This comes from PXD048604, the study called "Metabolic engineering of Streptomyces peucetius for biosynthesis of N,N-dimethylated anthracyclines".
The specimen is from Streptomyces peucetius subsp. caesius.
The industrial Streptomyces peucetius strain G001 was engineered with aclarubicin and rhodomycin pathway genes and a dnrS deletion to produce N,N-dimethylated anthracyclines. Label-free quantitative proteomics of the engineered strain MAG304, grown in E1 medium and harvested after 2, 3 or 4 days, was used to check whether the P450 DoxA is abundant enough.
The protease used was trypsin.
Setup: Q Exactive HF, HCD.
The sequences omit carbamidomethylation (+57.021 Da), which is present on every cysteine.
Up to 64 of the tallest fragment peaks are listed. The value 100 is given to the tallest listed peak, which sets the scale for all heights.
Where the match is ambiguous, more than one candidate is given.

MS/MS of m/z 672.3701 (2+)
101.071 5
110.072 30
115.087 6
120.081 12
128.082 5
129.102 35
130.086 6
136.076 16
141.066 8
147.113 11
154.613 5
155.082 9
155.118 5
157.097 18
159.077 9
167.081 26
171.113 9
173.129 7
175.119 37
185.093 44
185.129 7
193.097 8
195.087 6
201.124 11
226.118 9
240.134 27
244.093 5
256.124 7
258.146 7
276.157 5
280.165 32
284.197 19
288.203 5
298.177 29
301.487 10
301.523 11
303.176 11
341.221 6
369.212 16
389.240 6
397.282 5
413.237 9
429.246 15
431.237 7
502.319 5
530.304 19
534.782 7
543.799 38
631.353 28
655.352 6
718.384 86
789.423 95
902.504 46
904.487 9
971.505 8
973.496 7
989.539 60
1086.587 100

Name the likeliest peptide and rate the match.
ASVPSLASTVQQR, probability 0.99

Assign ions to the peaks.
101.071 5 Q immonium
110.072 30 unassigned
115.087 6 unassigned
120.081 12 unassigned
128.082 5 unassigned
129.102 35 unassigned
130.086 6 unassigned
136.076 16 unassigned
141.066 8 b2-H2O
147.113 11 unassigned
154.613 5 unassigned
155.082 9 unassigned
155.118 5 unassigned
157.097 18 internal PS-CO
159.077 9 b2
167.081 26 internal PS-H2O
171.113 9 unassigned
173.129 7 internal SL-CO
175.119 37 y1
185.093 44 internal PS
185.129 7 internal LA
193.097 8 unassigned
195.087 6 unassigned
201.124 11 internal SL
226.118 9 unassigned
240.134 27 b3-H2O
244.093 5 unassigned
256.124 7 unassigned
258.146 7 b3
276.157 5 unassigned
280.165 32 internal PSL-H2O
284.197 19 unassigned
288.203 5 unassigned
298.177 29 internal PSL
301.487 10 unassigned
301.523 11 unassigned
303.176 11 y2
341.221 6 unassigned
369.212 16 internal PSLA
389.240 6 unassigned
397.282 5 unassigned
413.237 9 unassigned
429.246 15 unassigned
431.237 7 y3
502.319 5 unassigned
530.304 19 y4
534.782 7 unassigned
543.799 38 y10++
631.353 28 y5
655.352 6 unassigned
718.384 86 y6
789.423 95 y7
902.504 46 y8
904.487 9 unassigned
971.505 8 unassigned
973.496 7 unassigned
989.539 60 y9
1086.587 100 y10

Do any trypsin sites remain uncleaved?
None present.